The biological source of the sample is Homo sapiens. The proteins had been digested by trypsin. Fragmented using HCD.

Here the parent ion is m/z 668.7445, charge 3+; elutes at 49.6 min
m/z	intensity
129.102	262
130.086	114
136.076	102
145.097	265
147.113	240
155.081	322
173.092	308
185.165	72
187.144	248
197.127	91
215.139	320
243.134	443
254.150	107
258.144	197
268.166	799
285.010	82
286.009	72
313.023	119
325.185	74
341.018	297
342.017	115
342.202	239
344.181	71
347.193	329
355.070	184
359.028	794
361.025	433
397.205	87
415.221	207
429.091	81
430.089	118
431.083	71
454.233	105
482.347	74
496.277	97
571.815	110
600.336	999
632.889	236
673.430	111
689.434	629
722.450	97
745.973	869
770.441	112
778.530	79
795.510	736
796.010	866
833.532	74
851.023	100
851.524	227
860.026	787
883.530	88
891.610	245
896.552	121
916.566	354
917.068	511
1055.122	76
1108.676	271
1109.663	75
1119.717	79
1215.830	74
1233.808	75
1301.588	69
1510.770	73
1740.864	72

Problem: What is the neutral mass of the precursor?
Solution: 2003.212 Da. Working: subtract the proton mass 1.00728 from the m/z, then multiply by 3.

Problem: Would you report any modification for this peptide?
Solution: No, none to report.

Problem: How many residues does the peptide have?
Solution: Number of residues: 19.

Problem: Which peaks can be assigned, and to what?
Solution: y1 +K = 147.113, y3 +AE = 347.193, y6 +PGV = 600.336, y8 +GL = 770.441, y9 +I = 883.530, y11 +PK = 1108.676, y12++ +R = 632.889, y13++ +L = 689.434, y14++ +I = 745.973, y15++ +V = 795.510, y16++ +E = 860.026, y17++ +L = 916.566, b2 +AT = 173.092, b4 +LE = 415.221, b8 = 896.552, y1-H2O = 129.102, y1-NH3 = 130.086, y2-H2O = 258.144, y16-H2O++ = 851.023, y16-NH3++ = 851.524, b2-H2O = 155.081, b3-H2O = 268.166, b4-H2O = 397.205, b5-H2O = 496.277, b7-H2O = 722.450, a2 = 145.097, int TL-CO = 187.144, int TL-H2O = 197.127, int TL = 215.139, int LE = 243.134, int PGV = 254.150, int GLPG = 325.185, int LEV = 342.202, int TLE = 344.181, int PGVAE = 454.233, int VILR = 482.347, y15++ M+1 = 796.010, y17++ M+1 = 917.068

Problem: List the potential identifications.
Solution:
1. ATLEVILRPKIGLPGVAEK - almost certain

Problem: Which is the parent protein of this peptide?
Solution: Exosome complex component RRP46 (EXOSC5, Q9NQT4), residues 74 to 92.